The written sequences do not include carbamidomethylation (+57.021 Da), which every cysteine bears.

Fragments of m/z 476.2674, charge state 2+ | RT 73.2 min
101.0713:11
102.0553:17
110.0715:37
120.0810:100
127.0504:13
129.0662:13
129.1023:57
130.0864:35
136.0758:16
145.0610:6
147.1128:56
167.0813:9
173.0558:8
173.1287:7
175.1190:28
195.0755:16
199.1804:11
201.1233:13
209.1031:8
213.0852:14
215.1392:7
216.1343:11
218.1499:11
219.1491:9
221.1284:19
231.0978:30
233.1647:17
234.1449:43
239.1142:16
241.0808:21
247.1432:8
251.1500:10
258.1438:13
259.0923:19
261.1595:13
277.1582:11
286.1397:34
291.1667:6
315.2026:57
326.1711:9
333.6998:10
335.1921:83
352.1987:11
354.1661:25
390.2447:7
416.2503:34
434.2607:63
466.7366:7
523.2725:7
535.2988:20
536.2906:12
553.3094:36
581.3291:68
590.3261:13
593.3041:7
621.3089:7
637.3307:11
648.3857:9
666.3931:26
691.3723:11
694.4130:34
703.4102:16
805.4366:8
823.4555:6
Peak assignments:
147.1128 → y1
218.1499 → y2
315.2026 → y3
416.2503 → y4
553.3094 → y5
277.1582 → y5 2+
666.3931 → y6
333.6998 → y6 2+
390.2447 → y7 2+
173.0558 → b2
286.1397 → b3
637.3307 → b6
129.1023 → y1-H2O
130.0864 → y1-NH3
201.1233 → y2-NH3
535.2988 → y5-H2O
648.3857 → y6-H2O
145.0610 → a2
258.1438 → a3
352.1987 → IHT internal
110.0715 → imm H
Proposed peptides:
- GDIIHTPAK (99%)
Mods: none
Formula: C42H70N12O13
Precursor error: +1.8 ppm
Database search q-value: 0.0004
Specificity: one end was not made by the enzyme

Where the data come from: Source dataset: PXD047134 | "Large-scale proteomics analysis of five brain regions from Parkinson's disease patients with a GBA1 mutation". The sample is from Homo sapiens. Tissue lysed in 5% SDS, S-Trap digestion with trypsin, nanoUPLC C18 (T3 HSS) 150 min gradient, Q Exactive HFX, data-dependent acquisition Top20. Experimental condition: material: brain tissue; clinical group: control. The proteins were cleaved with trypsin. Which fragmentation method? HCD.